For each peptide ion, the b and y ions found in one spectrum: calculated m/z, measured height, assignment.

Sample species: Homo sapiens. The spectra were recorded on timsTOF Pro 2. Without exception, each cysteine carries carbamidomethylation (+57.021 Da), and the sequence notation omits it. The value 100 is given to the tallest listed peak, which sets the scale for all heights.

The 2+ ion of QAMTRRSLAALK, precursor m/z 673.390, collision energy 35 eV
<peaks>
(260.197 100) (y2+)
(331.234 62) (y3+)
(402.271 75) (y4+)
(602.387 47) (y6+)
(744.393 33) (b6+)
(831.425 56) (b7+)
(944.509 67) (b8+)
(1015.547 39) (b9+)
(1086.584 54) (b10+)
(1199.668 30) (b11+)
</peaks>

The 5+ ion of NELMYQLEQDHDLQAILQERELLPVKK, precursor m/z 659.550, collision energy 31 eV
<peaks>
(244.093 36) (b2+)
(275.208 22) (y2+)
(357.177 88) (b3+)
(374.276 18) (y3+)
(471.329 19) (y4+)
(488.217 100) (b4+)
(491.824 30) (y8++)
(556.345 38) (y9++)
(584.413 15) (y5+)
(620.375 56) (y10++)
(651.281 88) (b5+)
(676.917 56) (y11++)
(697.497 10) (y6+)
(701.309 29) (b11++)
(733.459 31) (y12++)
(758.822 25) (b12++)
(768.977 37) (y13++)
(779.339 23) (b6+)
(815.364 41) (b13++)
(826.540 21) (y7+)
(833.007 35) (y14++)
(879.394 58) (b14++)
(892.423 25) (b7+)
(914.912 22) (b15++)
(947.062 33) (y16++)
(1015.591 31) (y17++)
(1073.105 30) (y18++)
(1111.683 18) (y9+)
(1201.656 7) (y20++)
(1352.826 11) (y11+)
</peaks>

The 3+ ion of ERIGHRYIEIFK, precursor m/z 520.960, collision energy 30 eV
<peaks>
(294.181 28) (y2+)
(407.265 34) (y3+)
(456.257 30) (b4+)
(456.744 25) (b7++)
(513.286 68) (b8++)
(577.807 100) (b9++)
(581.822 32) (y9++)
(593.315 17) (b5+)
(634.349 42) (b10++)
(638.364 34) (y10++)
(649.392 22) (y5+)
(707.883 32) (b11++)
(716.415 19) (y11++)
(912.480 7) (b7+)
(1154.607 15) (b9+)
(1267.691 14) (b10+)
</peaks>

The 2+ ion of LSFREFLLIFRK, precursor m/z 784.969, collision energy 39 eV
<peaks>
(676.450 74) (y5+)
(893.488 35) (b7+)
(936.603 96) (y7+)
(1006.572 72) (b8+)
(1119.656 100) (b9+)
</peaks>

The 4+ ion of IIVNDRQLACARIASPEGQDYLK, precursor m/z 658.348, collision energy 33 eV
<peaks>
(227.175 27) (b2+)
(326.244 55) (b3+)
(423.260 70) (y3+)
(440.287 36) (b4+)
(538.287 26) (y4+)
(627.835 100) (b11++)
(666.346 36) (y5+)
(711.415 5) (b6+)
(723.367 45) (y6+)
(724.381 54) (y13++)
(762.427 29) (b13++)
(804.396 35) (y14++)
(839.914 69) (y15++)
(841.462 61) (b15++)
(949.463 56) (y8+)
(1036.495 31) (y9+)
(1220.616 24) (y11+)
</peaks>

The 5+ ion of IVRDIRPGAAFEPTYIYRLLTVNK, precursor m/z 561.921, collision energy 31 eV
<peaks>
(484.288 83) (b4+)
(489.796 53) (b9++)
(503.806 70) (y8++)
(525.314 89) (b10++)
(560.348 100) (y9++)
(597.372 57) (b5+)
(598.849 89) (b11++)
(641.880 70) (y10++)
(663.370 78) (b12++)
(692.403 67) (y11++)
(740.930 60) (y12++)
(753.473 62) (b6+)
(762.420 90) (b14++)
(843.541 51) (y7+)
(907.547 50) (b8+)
(1049.621 38) (b10+)
(1119.688 28) (y9+)
</peaks>

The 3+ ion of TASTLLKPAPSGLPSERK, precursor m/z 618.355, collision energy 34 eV
<peaks>
(308.674 100) (y5++)
(485.769 68) (y9++)
(519.289 52) (y4+)
(521.288 85) (y10++)
(616.341 56) (y5+)
(619.361 13) (b13++)
(633.862 72) (y12++)
(690.404 54) (y13++)
(746.946 58) (y14++)
(786.447 54) (y7+)
(797.470 54) (y15++)
(840.986 58) (y16++)
(873.479 41) (y8+)
(1138.621 81) (y11+)
</peaks>